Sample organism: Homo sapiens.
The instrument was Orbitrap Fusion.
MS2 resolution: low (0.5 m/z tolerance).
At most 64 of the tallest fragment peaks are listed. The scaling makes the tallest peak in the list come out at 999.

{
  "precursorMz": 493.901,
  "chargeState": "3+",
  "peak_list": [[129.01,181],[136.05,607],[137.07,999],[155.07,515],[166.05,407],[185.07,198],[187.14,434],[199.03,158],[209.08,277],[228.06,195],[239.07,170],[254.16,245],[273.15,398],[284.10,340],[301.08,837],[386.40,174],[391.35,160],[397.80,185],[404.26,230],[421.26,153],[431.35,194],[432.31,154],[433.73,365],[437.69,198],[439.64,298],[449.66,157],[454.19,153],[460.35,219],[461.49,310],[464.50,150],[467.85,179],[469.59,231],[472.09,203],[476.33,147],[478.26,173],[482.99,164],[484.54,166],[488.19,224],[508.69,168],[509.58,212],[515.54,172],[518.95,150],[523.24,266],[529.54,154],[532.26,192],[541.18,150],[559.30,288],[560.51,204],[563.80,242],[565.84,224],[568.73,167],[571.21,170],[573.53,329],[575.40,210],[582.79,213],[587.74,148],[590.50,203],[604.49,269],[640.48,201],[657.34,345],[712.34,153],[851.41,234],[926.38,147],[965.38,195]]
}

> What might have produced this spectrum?
YHTINGHNC(+57.02)EVK(+8.01) [99%]

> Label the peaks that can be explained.
imm. Y 136.05; y1-18 137.07; y1 155.07; y2 254.16; a2 273.15; b2 301.08; y6^2 397.80; b8-18^2 460.35; p-18^3 488.19; y10^2 590.50; y5 657.34; y7 851.41; y8 965.38

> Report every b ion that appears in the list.
b2.

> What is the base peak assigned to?
m/z 137.07 is identified as y1-18, representing the last residue (K), charge 1+ after loss of water.

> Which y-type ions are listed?
y1, y2, y5, y6, y7, y8 and y10.